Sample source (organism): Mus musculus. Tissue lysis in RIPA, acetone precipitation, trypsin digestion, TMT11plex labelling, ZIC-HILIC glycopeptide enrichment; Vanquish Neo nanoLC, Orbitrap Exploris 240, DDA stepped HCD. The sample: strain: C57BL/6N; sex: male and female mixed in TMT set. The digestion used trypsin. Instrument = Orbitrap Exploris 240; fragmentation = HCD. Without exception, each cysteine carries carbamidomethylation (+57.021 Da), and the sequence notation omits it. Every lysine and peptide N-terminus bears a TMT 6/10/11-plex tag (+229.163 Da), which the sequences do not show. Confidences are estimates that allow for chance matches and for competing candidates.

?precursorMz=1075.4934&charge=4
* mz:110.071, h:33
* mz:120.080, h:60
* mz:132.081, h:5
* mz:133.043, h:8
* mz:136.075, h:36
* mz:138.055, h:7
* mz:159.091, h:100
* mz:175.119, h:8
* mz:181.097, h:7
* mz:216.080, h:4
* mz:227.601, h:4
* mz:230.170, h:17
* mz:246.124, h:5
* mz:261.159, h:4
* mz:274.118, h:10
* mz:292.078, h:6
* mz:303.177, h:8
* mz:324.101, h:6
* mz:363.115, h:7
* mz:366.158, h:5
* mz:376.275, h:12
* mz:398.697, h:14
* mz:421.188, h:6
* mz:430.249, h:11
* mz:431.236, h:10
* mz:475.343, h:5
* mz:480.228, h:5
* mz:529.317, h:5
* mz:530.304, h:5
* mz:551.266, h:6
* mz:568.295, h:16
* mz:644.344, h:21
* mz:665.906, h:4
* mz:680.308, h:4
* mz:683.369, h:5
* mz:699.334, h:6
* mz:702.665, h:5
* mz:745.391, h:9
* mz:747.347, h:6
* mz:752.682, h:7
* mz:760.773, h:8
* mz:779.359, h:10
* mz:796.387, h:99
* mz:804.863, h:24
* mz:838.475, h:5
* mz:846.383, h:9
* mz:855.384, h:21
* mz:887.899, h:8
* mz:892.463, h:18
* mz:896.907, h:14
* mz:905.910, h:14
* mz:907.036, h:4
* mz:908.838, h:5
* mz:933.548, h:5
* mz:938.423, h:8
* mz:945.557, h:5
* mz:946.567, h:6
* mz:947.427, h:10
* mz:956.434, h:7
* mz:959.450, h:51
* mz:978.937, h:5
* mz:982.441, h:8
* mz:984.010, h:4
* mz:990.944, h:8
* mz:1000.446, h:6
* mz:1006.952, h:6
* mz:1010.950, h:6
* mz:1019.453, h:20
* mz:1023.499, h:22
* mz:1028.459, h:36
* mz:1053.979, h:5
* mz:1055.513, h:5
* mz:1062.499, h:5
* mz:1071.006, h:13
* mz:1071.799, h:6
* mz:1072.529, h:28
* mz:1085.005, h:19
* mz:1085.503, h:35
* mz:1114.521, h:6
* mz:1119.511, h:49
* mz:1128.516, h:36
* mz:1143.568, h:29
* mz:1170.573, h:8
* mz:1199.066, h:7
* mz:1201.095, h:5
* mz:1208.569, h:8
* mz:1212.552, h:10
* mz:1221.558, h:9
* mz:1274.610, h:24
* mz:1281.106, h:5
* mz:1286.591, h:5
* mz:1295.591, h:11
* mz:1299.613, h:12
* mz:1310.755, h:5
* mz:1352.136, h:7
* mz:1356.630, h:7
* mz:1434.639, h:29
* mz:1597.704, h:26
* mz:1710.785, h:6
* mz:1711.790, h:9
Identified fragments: imm H = 110.071 | imm F = 120.080 | imm C(cam) = 133.043 | imm Y = 136.075 | imm W = 159.091 | y1 = 175.119 | intact tag = 230.170 | int. SW-CO = 246.124 | int. FL = 261.159 | int. SW = 274.118 | int. CM = 292.078 | y2 = 303.177 | int. YC = 324.101 | int. CMA = 363.115 | int. PMH = 366.158 | y6++ = 398.697 | int. SWF = 421.188 | b2 = 430.249 | y3 = 431.236 | y7++ = 480.228 | b3 = 529.317 | y4-NH3 = 551.266 | y4 = 568.295 | b4 = 644.344 | y5 = 699.334 | b5 = 745.391 | b11++ = 747.347 | y6-NH3 = 779.359 | y6 = 796.387 | b12++ = 804.863 | b13-H2O++ = 846.383 | b13++ = 855.384 | b6 = 892.463 | b14-H2O++ = 896.907 | b14++ = 905.910 | b15-H2O++ = 947.427 | b15++ = 956.434 | y7 = 959.450 | b16-H2O++ = 990.944 | y33++++ = 1000.446 | b17-H2O++ = 1019.453 | b7 = 1023.499 | b17++ = 1028.459 | y8-NH3 = 1055.513 | y8 = 1072.529 | b18++ = 1085.005 | b18++ iso1 = 1085.503 | b19-H2O++ = 1119.511 | b19++ = 1128.516 | y9 = 1143.568 | b8 = 1170.573 | b20-H2O++ = 1212.552 | b20++ = 1221.558 | y10 = 1274.610 | y21-H2O++ = 1286.591 | b9 = 1299.613 | b10 = 1356.630 | y11 = 1434.639 | y12 = 1597.704 | y13 = 1710.785 | y13 iso1 = 1711.790
Best match: AEVDTFMFEGHDTTTSGISWFLYCMALYPMHQQR
ID confidence: firm, 99%
PTMs: only the fixed ones | Chemical formula: C190[13C]4H281N46[15N]O56S4 | Monoisotopic mass: 4297.9573 Da | Backbone bonds with an ion: 32 of 33 | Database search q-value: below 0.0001 | Neutral mass: 4297.944 Da